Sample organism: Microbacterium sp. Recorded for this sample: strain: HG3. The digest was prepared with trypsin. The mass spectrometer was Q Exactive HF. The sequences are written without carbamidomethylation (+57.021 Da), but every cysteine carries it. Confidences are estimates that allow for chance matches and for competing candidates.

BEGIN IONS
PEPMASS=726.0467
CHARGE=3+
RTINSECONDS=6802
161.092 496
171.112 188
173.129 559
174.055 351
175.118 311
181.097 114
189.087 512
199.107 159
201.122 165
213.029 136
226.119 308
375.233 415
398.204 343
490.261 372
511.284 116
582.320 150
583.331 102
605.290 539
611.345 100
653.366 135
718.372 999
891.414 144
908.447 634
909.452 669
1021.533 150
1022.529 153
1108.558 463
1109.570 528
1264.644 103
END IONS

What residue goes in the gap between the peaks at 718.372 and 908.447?
The observed gap, 190.075, agrees with the residue mass of tryptophan (W) with oxidation to kynurenine, 190.074.

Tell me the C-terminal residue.
Residue: arginine (R).

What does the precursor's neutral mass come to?
From (m/z − 1.00728) × 3 we get 2175.118 Da.

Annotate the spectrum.
175.118: y1
375.233: y3
490.261: y4
605.290: y5
718.372: y6
908.447: y7
1021.533: y8
1108.558: y9
1264.644: y11
189.087: b2
891.414: y7-NH3
161.092: a2
171.112: internal-TP-CO
173.129: internal-SI-CO
181.097: internal-TP-H2O
199.107: internal-TP
201.122: internal-SI
398.204: internal-PTAQ
511.284: internal-PTAQL
582.320: internal-PTAQLA
909.452: y7 13C
1022.529: y8 13C
1109.570: y9 13C

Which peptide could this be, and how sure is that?
STPTAQLAAAGVSIW(+3.99)LDDLSR (confidence 90%)